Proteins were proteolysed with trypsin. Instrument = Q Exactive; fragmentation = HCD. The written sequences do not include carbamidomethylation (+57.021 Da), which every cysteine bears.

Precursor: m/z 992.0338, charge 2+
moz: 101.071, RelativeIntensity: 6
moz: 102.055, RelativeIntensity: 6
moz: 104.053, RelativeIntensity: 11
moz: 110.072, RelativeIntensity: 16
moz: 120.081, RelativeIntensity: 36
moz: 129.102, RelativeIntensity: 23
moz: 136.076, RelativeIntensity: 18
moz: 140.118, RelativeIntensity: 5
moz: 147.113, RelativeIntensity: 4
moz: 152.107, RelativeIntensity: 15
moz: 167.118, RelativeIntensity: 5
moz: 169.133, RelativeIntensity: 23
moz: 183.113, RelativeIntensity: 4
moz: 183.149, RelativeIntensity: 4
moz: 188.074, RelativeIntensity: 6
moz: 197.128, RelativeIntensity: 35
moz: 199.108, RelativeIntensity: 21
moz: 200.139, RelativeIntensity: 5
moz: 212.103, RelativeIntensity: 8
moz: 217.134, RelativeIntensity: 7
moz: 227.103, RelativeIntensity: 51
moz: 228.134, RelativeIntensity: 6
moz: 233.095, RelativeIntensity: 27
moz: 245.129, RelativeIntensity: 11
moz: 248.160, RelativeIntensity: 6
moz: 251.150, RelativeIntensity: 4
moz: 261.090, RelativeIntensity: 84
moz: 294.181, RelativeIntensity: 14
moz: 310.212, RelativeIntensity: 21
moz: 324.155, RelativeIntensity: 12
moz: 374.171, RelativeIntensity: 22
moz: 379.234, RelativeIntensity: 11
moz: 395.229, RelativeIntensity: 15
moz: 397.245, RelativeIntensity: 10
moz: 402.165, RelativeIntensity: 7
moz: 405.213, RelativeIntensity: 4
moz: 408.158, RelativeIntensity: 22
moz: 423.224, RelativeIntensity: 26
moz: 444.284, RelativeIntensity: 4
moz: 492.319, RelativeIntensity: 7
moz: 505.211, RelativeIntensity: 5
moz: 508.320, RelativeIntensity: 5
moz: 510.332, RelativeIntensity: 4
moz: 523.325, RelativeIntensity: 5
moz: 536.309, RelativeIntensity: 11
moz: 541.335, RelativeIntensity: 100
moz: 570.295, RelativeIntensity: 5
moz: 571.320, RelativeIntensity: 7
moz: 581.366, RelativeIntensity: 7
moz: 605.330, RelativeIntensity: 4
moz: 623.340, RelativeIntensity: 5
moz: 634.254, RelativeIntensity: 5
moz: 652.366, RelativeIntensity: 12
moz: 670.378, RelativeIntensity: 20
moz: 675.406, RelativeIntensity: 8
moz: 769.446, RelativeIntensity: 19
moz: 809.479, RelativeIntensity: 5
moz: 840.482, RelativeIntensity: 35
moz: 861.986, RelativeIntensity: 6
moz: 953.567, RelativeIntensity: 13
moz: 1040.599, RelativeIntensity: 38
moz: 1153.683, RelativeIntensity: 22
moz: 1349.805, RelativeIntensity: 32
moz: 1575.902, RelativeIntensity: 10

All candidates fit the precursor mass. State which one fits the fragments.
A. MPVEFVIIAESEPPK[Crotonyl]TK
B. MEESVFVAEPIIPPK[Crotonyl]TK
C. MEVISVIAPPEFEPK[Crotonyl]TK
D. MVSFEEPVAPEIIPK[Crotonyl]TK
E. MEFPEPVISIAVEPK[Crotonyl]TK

E

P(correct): 99%
What each peak is: 147.113 = y1, 248.160 = y2, 444.284 = y3, 541.335 = y4, 670.378 = y5, 769.446 = y6, 840.482 = y7, 953.567 = y8, 1040.599 = y9, 1153.683 = y10, 1349.805 = y12, 675.406 = y12++, 1575.902 = y14, 861.986 = y15++, 261.090 = b2, 408.158 = b3, 505.211 = b4, 634.254 = b5, 129.102 = y1-H2O, 523.325 = y4-H2O, 652.366 = y5-H2O, 233.095 = a2, 169.133 = int(PV-CO), 197.128 = int(PV), 199.108 = int(PE-CO), 217.134 = int(FP-CO), 227.103 = int(PE), 245.129 = int(FP), 294.181 = int(PK[Crotonyl]), 310.212 = int(PVI), 324.155 = int(PEP), 374.171 = int(EFP), 395.229 = int(PK[Crotonyl]T), 397.245 = int(PVIS), 405.213 = int(EPK[Crotonyl]-H2O), 423.224 = int(EPK[Crotonyl]), 510.332 = int(PVISI), 536.309 = int(PEPVI), 581.366 = int(PVISIA), 623.340 = int(PEPVIS), 102.055 = E immonium, 104.053 = M immonium, 120.081 = F immonium